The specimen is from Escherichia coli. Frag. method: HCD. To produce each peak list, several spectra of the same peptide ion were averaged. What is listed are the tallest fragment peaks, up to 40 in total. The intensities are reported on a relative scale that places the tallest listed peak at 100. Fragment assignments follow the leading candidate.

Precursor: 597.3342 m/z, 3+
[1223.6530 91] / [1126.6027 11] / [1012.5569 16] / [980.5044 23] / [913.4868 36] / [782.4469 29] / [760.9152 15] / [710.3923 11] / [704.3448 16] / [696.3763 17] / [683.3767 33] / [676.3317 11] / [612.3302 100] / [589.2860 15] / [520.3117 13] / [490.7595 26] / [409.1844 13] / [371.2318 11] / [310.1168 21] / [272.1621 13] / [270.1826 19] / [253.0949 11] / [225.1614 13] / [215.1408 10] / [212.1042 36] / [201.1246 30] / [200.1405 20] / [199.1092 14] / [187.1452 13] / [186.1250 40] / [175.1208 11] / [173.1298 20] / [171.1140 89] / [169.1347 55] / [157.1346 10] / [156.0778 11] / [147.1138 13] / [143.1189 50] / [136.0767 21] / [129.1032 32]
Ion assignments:
ion	m/z
y1 +K	147.11
y5	520.31
y6 +Y	683.38
y7 +V	782.45
y8 +M	913.49
y9 +V	1012.56
y10 +N	1126.60
y11 +P	1223.65
y11 2+	612.33
y13 2+ +PV	710.39
y14 2+ +T	760.92
b2 +VA	171.11
b3 +V	270.18
b4 +T	371.23
y1-H2O	129.10
a2	143.12
int. VT-CO	173.13
int. GK	186.13
int. TP	199.11
int. VT	201.12
int. PN	212.10
int. AVT	272.16
int. PNVMVY	704.34
imm. Y	136.08
Possible identities:
1. VAVTPVPNVMVYTSGKK, 0.99
Modifications: none
Elemental formula: C81H136N20O23S
Matched intensity: 73%
Backbone bonds with an ion: 11 of 16
Source protein: 4-alpha-glucanotransferase (malQ, P15977)
Residues: 49-65
Residues the ladder does not order: V1-A2, P5-V6, T13-K16